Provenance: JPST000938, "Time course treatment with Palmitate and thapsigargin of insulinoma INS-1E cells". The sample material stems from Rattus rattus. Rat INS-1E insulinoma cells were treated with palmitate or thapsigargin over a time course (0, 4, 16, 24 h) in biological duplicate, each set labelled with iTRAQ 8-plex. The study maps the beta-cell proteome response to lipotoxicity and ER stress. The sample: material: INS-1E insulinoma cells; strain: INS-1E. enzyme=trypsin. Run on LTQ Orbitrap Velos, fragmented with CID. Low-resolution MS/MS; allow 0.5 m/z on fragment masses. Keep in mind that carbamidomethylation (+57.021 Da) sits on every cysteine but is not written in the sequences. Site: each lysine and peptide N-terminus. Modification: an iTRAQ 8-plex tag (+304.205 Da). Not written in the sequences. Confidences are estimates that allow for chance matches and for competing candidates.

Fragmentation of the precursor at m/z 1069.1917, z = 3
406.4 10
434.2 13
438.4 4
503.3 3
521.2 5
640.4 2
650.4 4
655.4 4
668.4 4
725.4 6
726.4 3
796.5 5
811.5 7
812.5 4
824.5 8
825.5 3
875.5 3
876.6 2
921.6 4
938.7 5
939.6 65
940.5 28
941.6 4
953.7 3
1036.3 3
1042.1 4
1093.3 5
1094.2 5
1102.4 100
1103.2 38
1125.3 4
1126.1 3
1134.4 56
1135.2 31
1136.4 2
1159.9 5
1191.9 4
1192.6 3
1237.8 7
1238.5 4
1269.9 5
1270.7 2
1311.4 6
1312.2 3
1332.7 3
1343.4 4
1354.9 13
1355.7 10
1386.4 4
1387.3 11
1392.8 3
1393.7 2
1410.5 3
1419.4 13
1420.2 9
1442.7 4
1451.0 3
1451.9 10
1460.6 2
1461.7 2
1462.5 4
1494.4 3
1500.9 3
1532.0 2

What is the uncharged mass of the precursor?
3204.553 Da, calculated as (m/z − 1.00728) × 3.

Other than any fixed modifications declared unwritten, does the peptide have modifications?
Affirmative: oxidation on M22.

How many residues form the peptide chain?
24 amino acid residues.

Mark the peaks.
406.4,a(1)
434.2,b(1)
503.3,b(2)-H2O
521.2,b(2)
640.4,a(3)
650.4,b(3)-H2O
668.4,b(3)
725.4,b(4)
726.4,b(4)+i
824.5,b(5)
825.5,b(5)+i
875.5,y(6)
939.6,b(6)
940.5,b(6)+i
1134.4,y(18)(2+)
1269.9,y(21)(2+)
1343.4,y(22)(2+)
1451.9,b(11)

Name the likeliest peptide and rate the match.
ESFGVDPVTSQNVQYFLDRFYM(ox)SR
P(correct): 0.99

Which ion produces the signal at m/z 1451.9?
The identity of the m/z 1451.9 peak is b(11): the first 11 residues (ESFGVDPVTSQ), charge 1+.